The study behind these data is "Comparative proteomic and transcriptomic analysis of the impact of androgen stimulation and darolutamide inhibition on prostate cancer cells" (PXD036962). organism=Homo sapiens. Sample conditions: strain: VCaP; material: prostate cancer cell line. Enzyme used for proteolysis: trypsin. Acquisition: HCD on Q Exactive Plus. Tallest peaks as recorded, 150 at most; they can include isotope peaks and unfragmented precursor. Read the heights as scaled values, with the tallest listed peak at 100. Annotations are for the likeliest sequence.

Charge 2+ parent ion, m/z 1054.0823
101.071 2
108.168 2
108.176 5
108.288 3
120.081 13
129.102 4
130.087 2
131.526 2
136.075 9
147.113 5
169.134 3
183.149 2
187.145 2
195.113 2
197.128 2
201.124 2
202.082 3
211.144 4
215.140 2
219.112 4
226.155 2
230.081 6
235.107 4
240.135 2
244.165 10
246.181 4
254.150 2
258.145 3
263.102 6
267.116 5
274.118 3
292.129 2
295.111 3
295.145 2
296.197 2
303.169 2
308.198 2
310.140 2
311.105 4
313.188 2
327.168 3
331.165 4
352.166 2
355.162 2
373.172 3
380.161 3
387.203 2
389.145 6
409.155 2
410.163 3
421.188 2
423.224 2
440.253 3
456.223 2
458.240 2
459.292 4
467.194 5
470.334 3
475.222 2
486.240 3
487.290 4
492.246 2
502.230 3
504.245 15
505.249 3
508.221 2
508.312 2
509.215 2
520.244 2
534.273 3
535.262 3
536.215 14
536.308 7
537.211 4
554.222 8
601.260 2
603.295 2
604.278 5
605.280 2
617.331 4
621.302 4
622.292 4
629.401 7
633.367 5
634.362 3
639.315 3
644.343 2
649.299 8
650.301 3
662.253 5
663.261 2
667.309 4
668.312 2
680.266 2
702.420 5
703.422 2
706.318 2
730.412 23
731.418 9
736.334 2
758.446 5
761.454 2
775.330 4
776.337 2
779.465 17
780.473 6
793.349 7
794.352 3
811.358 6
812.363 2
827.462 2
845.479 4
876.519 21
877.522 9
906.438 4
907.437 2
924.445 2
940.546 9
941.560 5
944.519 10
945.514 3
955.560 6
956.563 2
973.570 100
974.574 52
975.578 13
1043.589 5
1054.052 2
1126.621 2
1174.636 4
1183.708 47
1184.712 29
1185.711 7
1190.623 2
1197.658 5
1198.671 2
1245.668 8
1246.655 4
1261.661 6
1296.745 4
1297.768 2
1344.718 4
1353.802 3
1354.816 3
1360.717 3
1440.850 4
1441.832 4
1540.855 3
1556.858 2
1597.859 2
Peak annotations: {"120.081": "imm. F", "129.102": "y1-H2O", "130.087": "y1-NH3", "147.113": "y1", "183.149": "int. IP-CO", "195.113": "int. PP", "201.124": "int. SI", "211.144": "int. IP", "226.155": "y2-H2O", "235.107": "a2", "240.135": "int. GSI-H2O", "244.165": "y2", "258.145": "int. GSI", "263.102": "b2", "274.118": "int. FGS-H2O", "292.129": "int. FGS", "295.145": "int. FF", "308.198": "int. PLP", "310.140": "int. PPD", "352.166": "int. FFG", "423.224": "int. PPDL", "467.194": "b4", "470.334": "y4", "504.245": "int. PPPPD", "505.249": "int. PPPPD iso1", "536.215": "b5-H2O", "536.308": "int. PPDLL", "554.222": "b5", "617.331": "int. PPPPDL", "639.315": "a6", "649.299": "b6-H2O", "650.301": "b6-H2O iso1", "667.309": "b6", "668.312": "b6 iso1", "736.334": "b7-H2O", "761.454": "y7-H2O", "779.465": "y7", "780.473": "y7 iso1", "793.349": "b8-H2O", "794.352": "b8-H2O iso1", "811.358": "b8", "812.363": "b8 iso1", "876.519": "y8", "877.522": "y8 iso1", "906.438": "b9-H2O", "907.437": "b9-H2O iso1", "924.445": "b9", "955.560": "y9-H2O", "956.563": "y9-H2O iso1", "973.570": "y9", "974.574": "y9 iso1", "975.578": "y9 iso2", "1183.708": "y11", "1184.712": "y11 iso1", "1185.711": "y11 iso2", "1353.802": "y13", "1354.816": "y13 iso1", "1440.850": "y14"}
Peptide matches:
1. DFFGSISGIPLPPPPDLLPK [99%]
Modifications: none | Elemental formula: C102H155N21O27 | Calculated monoisotopic mass: 2106.1401 Da | Cleavages seen: 13 of 19 | From protein: Beta-galactosidase-1-like protein 2 (GLB1L2, Q8IW92) | Observed mass: 2106.150 Da
Probable second peptide in the scan: YM(ox)NSGPVVAMVWEGLNVVK/2 at m/z 1055.03, with y2 246.181, b2 311.105, y4 459.292, y6 629.401, y8 944.519, y9 1043.589, y11 1245.668, y14 1540.855